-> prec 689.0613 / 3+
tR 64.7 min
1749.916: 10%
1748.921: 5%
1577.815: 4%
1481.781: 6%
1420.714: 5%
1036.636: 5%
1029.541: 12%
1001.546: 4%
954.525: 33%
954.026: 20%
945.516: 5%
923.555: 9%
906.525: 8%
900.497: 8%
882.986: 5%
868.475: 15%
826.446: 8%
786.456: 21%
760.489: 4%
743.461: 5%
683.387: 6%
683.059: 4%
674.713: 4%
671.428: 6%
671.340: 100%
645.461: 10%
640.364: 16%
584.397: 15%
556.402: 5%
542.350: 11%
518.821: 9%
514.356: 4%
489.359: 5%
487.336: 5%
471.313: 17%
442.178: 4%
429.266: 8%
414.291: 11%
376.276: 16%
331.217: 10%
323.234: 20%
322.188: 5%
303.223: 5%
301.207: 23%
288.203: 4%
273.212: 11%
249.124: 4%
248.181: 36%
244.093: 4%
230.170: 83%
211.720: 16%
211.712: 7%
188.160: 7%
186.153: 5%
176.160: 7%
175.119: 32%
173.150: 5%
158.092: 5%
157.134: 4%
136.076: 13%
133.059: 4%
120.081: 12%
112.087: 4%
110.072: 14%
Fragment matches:
175.119  y1
288.203  y2
645.461  y3
323.234  y3++
760.489  y4
923.555  y5
1036.636  y6
518.821  y6++
640.364  y8++
1481.781  y10
826.446  y12++
882.986  y13++
301.207  b1
414.291  b2
471.313  b3
584.397  b4
671.428  b5
786.456  b6
900.497  b7
1029.541  b8
1420.714  b11
158.092  y1-NH3
743.461  y4-NH3
906.525  y5-NH3
273.212  a1
556.402  a4
1001.546  a8
683.059  parent-H2O+++
683.387  parent-NH3+++
112.087  imm. R-NH3
136.076  imm. Y
230.170  whole tag
Hits:
- [TMT6plex]-ALGLSDNEIYDK[TMT6plex]LR (prob. 99%)
Theoretical neutral mass: 2064.1621 Da; Error: -0.0 ppm; Share of listed intensity explained: 50%; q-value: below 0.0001; Order not fixed by the main ion series: none

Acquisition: Sample: Synechococcus elongatus PCC 7942 = FACHB-805. Recorded for this sample: strain: PCC 7942; method: TMT labelling, nanoLC-MS/MS Q Exactive HF-X, HCD DDA; mixed conditions: uninduced, 2 h induced, 4 h induced degron system (3 replicates each). The enzyme used for digestion was trypsin.